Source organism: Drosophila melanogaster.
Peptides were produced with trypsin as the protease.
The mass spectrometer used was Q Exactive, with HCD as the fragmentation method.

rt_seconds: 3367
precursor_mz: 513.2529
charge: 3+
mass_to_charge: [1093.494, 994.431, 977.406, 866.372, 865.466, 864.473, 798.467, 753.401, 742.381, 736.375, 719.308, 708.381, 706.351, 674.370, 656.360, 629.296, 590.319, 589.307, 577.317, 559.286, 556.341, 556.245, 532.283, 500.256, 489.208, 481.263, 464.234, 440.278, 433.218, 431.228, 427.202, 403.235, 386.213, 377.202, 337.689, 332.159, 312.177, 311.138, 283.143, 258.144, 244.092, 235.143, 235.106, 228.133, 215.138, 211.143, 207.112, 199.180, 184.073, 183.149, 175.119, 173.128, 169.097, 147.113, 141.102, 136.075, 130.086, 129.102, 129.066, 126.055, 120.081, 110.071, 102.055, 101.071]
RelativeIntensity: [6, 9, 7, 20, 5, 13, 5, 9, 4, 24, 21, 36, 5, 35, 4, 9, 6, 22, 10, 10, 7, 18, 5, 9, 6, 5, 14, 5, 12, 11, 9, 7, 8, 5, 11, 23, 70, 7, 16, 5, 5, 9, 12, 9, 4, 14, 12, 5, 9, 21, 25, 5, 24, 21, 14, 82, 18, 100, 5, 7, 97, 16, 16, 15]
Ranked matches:
1. LPAYVQFYEDHR (99%)
Mods: none; Elemental formula: C72H100N18O20; Intensity explained: 47%; Protein match: Eukaryotic translation initiation factor 3 subunit M (eIF3m, Q7JVI3); Residues: 250-261; Observed mass: 1536.737 Da; Order not fixed by the main ion series: L1-P2, A3-Y4
What each peak is: imm F at 120.081, imm Y at 136.075, y(2) at 312.177, y(1) at 175.119, int. PAY at 332.159, a(2) at 183.149, y(5) at 719.308, y(6) at 866.372, y(4) at 556.245, imm E at 102.055, imm H at 110.071, imm Q at 101.071, b(2) at 211.143, int. PAYV at 431.228, int. PAYVQ at 559.286, y(3) at 427.202, y(7) at 994.431, y(7)-NH3 at 977.406, y(7)-NH3^2 at 489.208, y(8) at 1093.494, int. PAYVQF at 706.351